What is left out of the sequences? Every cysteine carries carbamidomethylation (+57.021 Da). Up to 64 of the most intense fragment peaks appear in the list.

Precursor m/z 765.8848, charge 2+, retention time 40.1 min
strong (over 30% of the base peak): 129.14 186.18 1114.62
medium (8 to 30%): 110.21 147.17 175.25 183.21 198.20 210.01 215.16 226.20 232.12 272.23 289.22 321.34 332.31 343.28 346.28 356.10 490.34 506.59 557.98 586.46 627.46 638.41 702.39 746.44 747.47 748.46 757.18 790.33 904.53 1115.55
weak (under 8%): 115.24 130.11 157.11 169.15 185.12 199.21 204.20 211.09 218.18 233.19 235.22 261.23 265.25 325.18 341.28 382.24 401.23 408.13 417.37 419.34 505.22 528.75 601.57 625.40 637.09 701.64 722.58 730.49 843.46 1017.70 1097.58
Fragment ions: imm(H) (110.21), y1-H2O (157.11), y1 (175.25), a2 (204.20), b2-NH3 (215.16), b2 (232.12), a3 (261.23), y2 (272.23), b3 (289.22), y3 (343.28), b4 (417.37), y4 (490.34), y9(2+) (557.98), y5 (627.46), y12(2+) (730.49), parent-H2O(2+) (757.18), y6 (790.33), y7 or b8 (904.53), y8 (1017.70), y9-NH3 (1097.58), y9 (1114.62), y9 isotope (1115.55)
Potential peptides:
1. ACGKPINYHFAPR, probability 99%
Mods: only the fixed ones | Monoisotopic mass: 1529.7562 Da | Bond coverage: 11 of 12 | Precursor neutral mass: 1529.755 Da

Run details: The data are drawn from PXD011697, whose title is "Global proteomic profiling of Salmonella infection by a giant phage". Species of origin: Salmonella phage SPN3US. Conditions of this sample: material: cells; medium: M9CA medium with glucose. Proteolysis was carried out with trypsin. Data were collected on Orbitrap Fusion Lumos. Expect fragment mass errors of up to 0.5 m/z.